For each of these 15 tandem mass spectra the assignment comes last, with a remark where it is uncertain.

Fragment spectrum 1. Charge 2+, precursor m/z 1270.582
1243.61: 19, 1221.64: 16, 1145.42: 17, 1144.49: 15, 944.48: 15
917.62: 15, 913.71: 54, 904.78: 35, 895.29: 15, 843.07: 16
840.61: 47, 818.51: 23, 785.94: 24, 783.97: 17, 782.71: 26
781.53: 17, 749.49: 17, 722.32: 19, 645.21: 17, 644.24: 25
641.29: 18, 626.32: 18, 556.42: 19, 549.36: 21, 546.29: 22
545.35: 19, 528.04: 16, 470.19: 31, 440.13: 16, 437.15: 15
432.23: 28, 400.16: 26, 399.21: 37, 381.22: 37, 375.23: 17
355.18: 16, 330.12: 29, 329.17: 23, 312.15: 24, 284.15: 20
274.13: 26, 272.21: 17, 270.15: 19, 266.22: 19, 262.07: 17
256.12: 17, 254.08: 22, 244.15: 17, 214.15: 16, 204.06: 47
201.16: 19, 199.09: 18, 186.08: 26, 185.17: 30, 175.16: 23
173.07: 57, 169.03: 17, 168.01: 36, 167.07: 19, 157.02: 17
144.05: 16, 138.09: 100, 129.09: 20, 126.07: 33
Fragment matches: no ion series assigned
Candidate: none found

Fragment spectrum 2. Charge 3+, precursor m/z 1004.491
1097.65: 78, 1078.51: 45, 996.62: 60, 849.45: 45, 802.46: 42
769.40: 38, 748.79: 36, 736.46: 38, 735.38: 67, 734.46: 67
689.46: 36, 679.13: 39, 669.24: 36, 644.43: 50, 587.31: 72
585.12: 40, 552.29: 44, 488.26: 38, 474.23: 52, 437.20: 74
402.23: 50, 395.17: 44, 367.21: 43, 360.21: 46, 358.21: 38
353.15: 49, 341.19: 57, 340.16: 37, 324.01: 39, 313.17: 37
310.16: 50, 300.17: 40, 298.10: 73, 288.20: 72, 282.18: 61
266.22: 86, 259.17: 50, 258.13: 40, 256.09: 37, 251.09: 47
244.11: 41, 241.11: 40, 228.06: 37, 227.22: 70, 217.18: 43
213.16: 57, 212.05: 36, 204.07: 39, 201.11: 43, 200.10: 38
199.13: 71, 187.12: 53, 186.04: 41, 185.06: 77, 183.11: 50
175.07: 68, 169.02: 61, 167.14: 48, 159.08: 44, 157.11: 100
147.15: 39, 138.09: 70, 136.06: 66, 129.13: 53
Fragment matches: 157.11 is a2 or y1-H2O; 1097.65 is y9; 185.06 is b2; 298.10 is b3; 288.20 is y2; 587.31 is y5; 175.07 is y1; 734.46 is y6; 996.62 is y8; 474.23 is y4; 849.45 is y7
Candidate: ALLS(+79.97)PDGVHKPFDLSEQTFDFLGEIR - 0.45; or ALLSPDGVHKPFDLS(+79.97)EQTFDFLGEIR - 0.45; or ALLSPDGVHKPFDLSEQT(+79.97)FDFLGEIR - 0.10
The fragments leave the site open.
Taxon: Mus musculus

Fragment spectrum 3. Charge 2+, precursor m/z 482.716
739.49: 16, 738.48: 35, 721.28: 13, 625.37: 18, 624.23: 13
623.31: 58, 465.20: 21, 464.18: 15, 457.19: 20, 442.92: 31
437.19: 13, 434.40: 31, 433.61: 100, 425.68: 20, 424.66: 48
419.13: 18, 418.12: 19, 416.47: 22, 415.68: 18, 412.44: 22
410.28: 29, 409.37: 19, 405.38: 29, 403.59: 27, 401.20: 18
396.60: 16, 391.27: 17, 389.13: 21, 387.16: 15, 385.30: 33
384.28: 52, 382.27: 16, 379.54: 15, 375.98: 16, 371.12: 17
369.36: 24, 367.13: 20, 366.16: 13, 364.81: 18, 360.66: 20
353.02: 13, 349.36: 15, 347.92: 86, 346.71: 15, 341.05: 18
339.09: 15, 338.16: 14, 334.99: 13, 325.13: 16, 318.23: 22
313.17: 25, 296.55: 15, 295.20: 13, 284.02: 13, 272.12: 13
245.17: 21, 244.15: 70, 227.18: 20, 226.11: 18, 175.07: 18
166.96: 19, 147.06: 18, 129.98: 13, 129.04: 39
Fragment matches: 433.61 is precursor-H3PO4^2; 244.15 is y2; 623.31 is b7-H3PO4; 129.04 is b2; 738.48 is y7-H3PO4; 410.28 is y4-H3PO4; 313.17 is y3-H3PO4; 457.19 is b5; 147.06 is y1; 226.11 is y2-H2O; 739.49 is y7-H3PO4 M+1; 721.28 is b7; 624.23 is b7-H3PO4 M+1
Candidate: GAGDRPS(+79.97)PK - 0.99
Monoisotopic mass: 963.4175 Da | Taxon: Mus musculus

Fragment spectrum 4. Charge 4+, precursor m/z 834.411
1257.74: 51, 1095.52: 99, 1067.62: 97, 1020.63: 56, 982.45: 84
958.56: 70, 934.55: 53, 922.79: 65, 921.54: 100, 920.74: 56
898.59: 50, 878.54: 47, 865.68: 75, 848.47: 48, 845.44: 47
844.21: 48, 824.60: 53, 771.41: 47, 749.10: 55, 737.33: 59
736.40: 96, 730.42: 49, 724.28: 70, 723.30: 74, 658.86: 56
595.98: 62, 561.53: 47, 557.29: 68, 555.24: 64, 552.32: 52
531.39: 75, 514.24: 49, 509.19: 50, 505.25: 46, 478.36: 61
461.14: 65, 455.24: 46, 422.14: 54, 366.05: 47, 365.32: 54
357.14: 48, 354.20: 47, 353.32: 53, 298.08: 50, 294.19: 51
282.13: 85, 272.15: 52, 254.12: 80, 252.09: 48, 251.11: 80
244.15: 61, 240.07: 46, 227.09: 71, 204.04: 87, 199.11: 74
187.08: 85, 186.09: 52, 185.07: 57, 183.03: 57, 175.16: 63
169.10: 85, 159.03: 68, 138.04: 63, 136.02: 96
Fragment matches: no ion series assigned
Candidate: not identified

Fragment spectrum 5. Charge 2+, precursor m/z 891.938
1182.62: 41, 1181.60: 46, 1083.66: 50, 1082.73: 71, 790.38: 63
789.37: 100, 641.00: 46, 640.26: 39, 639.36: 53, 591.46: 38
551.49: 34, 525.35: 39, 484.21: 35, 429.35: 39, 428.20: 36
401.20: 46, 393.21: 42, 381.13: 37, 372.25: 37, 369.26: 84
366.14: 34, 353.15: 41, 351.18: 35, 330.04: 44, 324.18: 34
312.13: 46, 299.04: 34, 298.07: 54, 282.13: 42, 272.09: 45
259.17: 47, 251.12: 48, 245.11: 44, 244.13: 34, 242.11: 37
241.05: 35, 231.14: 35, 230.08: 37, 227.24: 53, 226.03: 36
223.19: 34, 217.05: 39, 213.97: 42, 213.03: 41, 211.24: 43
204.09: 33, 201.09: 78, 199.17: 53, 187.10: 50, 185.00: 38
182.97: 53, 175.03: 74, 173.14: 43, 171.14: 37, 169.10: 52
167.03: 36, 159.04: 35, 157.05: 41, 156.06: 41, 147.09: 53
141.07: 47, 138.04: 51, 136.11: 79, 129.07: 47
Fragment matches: no ion series assigned
Candidate: none found

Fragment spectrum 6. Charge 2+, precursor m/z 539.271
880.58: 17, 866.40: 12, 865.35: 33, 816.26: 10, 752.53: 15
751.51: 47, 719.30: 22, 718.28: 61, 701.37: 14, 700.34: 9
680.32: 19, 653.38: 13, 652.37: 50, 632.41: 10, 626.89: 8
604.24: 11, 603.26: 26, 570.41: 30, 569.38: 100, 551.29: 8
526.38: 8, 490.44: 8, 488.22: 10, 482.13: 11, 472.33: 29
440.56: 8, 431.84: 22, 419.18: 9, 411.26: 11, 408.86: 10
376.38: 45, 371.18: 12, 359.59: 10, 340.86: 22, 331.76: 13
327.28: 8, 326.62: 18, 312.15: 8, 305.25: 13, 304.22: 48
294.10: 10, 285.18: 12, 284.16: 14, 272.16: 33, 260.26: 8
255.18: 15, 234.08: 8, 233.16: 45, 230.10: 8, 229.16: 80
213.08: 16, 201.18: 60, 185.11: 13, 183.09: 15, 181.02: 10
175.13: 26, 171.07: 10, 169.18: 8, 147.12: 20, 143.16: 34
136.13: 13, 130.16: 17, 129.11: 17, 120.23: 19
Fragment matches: 569.38 is y5; 229.16 is b2; 201.18 is a2; 652.37 is y6-H3PO4; 751.51 is y7-H3PO4; 272.16 is y2; 570.41 is y5 M+1; 472.33 is y4; 175.13 is y1; 880.58 is y8-H3PO4; 752.53 is y7-H3PO4 M+1; 255.18 is y2-NH3; 653.38 is y6-H3PO4 M+1; 371.18 is y3; 411.26 is b4-H3PO4; 551.29 is y5-H2O
Candidate: VEVT(+79.97)PTVPR - 0.99
Monoisotopic mass: 1076.5267 Da | Taxon: Mus musculus

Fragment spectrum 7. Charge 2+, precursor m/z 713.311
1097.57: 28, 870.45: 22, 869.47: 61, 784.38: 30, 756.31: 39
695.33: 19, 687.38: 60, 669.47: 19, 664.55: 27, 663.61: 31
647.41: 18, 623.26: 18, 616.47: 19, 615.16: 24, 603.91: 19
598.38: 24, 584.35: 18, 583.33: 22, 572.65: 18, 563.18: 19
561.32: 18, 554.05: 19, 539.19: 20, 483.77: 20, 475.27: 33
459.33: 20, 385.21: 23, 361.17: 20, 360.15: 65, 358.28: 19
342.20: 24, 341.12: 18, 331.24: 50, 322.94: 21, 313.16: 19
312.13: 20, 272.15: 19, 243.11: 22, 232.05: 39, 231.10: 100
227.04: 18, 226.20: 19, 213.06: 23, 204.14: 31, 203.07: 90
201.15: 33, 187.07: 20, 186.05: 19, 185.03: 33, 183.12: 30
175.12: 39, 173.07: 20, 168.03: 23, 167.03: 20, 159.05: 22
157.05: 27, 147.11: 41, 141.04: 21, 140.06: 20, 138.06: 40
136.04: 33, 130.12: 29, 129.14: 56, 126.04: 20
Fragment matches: 231.10 is b2; 203.07 is a2; 360.15 is b3; 869.47 is y9-H3PO4; 687.38 is y7; 129.14 is y1-H2O; 331.24 is y3; 147.11 is y1; 756.31 is y8-H3PO4; 475.27 is y5; 1097.57 is y11-H3PO4; 598.38 is y11^2; 342.20 is b3-H2O; 213.06 is b2-H2O; 870.45 is y9-H3PO4 M+1; 361.17 is b3 M+1; 459.33 is b4
Candidate: TEEVLS(+79.97)PDGSPSK - 0.99
Monoisotopic mass: 1424.6072 Da | Taxon: Mus musculus

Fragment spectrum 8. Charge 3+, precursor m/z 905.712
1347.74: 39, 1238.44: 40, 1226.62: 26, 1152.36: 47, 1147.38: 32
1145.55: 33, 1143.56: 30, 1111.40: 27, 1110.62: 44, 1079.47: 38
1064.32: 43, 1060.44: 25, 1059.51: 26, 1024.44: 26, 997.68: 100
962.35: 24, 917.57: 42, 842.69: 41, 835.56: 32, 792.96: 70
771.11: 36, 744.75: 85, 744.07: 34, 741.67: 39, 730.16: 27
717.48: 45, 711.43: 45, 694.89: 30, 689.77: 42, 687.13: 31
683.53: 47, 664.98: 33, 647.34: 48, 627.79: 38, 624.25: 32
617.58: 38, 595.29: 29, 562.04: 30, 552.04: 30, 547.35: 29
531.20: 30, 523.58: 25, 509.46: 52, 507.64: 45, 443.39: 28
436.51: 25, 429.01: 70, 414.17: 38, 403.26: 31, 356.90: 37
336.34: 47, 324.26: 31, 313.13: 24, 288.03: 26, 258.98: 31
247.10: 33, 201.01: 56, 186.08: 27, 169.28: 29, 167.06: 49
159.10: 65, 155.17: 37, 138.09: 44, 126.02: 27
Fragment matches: no ion series assigned
Candidate: not identified

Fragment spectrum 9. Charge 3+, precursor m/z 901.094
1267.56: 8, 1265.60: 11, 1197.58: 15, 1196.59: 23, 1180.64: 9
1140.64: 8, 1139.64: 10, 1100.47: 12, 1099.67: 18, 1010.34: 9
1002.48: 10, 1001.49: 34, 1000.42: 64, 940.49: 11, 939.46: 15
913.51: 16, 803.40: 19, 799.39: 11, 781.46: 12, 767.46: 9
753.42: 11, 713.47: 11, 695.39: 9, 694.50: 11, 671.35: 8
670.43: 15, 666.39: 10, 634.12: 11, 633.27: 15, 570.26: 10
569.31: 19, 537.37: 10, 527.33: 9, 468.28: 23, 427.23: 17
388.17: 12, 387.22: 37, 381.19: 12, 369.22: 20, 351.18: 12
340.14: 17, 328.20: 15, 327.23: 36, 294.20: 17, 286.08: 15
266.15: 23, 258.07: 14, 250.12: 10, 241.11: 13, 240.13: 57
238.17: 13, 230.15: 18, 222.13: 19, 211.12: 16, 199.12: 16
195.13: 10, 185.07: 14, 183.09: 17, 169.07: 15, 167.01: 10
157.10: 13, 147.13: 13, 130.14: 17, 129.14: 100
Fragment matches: no ion series assigned
Candidate: no confident match

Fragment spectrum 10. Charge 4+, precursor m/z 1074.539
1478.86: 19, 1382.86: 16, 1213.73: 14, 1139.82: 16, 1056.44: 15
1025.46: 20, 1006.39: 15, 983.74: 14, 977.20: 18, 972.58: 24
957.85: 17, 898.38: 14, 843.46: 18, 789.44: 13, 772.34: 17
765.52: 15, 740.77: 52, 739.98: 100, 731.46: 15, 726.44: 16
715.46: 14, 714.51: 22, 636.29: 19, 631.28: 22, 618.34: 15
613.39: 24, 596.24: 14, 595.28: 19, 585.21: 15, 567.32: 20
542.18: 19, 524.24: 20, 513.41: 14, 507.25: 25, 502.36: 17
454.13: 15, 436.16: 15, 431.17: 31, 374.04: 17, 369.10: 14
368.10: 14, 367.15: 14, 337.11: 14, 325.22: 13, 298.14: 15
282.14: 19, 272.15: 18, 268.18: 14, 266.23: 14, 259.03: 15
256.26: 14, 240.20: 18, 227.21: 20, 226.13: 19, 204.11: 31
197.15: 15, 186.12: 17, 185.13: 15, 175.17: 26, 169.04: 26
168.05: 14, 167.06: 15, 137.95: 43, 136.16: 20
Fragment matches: no ion series assigned
Candidate: no confident match

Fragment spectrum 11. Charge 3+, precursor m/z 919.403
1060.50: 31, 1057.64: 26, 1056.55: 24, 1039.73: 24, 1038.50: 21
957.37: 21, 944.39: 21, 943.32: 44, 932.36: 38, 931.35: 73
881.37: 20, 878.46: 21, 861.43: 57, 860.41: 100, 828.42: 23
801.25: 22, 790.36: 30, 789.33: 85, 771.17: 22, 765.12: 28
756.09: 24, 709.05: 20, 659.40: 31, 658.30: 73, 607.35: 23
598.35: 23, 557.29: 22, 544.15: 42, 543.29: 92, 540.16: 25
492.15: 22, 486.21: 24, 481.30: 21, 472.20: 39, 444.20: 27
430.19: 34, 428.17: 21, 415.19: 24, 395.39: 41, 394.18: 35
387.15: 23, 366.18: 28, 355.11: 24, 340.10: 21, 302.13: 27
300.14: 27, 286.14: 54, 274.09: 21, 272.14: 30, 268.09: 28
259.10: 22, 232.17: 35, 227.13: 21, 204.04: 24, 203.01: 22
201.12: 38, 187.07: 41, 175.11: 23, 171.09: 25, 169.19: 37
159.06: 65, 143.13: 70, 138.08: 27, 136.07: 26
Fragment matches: 860.41 is y8-H3PO4; 543.29 is y5-H3PO4; 789.33 is y7-H3PO4; 658.30 is y6-H3PO4; 931.35 is y9-H3PO4; 143.13 is a2; 159.06 is Imm-W; 861.43 is y8-H3PO4 M+1; 286.14 is b3; 544.15 is y5-H3PO4 M+1; 395.39 is y7-H3PO4^2; 472.20 is b4; 932.36 is y9-H3PO4 M+1; 232.17 is y2; 430.19 is y4-H3PO4; 1060.50 is y10-H3PO4; 659.40 is y6-H3PO4 M+1; 790.36 is y7-H3PO4 M+1; 268.09 is b3-H2O; 444.20 is y7^2 or a4; 171.09 is b2; 175.11 is y1; 557.29 is a5
Candidate: AVDWIFSHIDDLDAEAAMDIS(+79.97)EGR - 0.99
Monoisotopic mass: 2755.1837 Da | Taxon: Mus musculus

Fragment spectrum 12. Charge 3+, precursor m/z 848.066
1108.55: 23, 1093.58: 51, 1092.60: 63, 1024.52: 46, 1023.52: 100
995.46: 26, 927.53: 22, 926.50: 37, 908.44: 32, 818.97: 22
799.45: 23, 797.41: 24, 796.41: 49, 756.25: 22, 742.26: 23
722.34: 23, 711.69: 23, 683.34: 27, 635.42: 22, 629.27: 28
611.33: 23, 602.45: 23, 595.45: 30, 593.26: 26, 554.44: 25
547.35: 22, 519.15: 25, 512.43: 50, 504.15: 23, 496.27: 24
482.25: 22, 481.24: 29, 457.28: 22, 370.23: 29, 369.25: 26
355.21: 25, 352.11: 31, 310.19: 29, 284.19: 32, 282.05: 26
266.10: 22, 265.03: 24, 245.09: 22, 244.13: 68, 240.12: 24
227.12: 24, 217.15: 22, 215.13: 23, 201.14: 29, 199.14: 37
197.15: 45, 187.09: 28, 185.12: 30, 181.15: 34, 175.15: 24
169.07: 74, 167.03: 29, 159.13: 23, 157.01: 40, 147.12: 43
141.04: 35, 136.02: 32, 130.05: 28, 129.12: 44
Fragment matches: no ion series assigned
Candidate: unidentified

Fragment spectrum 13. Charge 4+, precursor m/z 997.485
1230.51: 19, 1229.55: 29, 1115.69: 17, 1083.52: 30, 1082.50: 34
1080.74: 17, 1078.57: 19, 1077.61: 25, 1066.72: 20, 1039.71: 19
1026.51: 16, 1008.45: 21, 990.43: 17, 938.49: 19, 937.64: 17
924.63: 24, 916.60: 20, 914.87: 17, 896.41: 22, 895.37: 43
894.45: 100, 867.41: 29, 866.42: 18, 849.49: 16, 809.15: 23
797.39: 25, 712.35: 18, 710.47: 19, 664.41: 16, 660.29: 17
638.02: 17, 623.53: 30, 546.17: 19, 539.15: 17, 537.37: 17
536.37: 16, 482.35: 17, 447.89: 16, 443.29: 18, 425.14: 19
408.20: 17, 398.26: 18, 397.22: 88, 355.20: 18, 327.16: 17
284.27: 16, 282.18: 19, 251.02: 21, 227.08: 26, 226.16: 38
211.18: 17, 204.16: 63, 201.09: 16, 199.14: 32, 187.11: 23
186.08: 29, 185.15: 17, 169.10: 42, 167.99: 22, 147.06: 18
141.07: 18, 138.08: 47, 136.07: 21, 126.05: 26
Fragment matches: no ion series assigned
Candidate: not identified

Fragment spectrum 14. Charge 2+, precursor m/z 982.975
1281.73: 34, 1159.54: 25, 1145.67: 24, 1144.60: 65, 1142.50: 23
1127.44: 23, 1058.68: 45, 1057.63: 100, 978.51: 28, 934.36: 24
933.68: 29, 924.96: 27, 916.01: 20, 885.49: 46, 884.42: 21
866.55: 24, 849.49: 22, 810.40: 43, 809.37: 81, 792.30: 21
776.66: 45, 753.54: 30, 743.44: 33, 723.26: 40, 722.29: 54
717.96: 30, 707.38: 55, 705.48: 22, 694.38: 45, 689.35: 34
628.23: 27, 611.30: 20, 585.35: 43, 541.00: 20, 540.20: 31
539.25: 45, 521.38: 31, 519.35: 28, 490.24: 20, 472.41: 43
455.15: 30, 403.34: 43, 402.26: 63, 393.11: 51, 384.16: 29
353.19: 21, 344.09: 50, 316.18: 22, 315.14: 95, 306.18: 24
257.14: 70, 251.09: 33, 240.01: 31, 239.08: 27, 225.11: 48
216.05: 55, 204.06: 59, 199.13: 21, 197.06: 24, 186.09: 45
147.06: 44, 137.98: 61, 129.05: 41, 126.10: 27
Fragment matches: no ion series assigned
Candidate: unidentified

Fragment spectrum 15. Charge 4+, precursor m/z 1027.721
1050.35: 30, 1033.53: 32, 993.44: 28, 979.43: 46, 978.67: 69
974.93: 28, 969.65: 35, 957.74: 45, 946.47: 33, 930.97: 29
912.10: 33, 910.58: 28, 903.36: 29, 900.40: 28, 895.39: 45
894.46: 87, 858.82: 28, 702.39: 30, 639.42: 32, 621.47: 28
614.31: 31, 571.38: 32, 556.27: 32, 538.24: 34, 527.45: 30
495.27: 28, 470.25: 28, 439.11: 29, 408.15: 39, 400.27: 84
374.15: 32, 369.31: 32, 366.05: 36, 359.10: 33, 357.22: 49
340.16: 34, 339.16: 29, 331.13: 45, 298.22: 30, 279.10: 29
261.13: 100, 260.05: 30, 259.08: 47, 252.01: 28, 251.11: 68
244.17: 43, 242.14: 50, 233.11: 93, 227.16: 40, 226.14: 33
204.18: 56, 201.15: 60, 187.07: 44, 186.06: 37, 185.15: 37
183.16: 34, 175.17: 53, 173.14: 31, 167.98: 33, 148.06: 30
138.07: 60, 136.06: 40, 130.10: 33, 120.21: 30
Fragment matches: no ion series assigned
Candidate: unassigned

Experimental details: The sample derives from Mus musculus. MS instrument: Orbitrap Fusion Lumos. Fragment masses are of low resolution, good to about 0.5 m/z.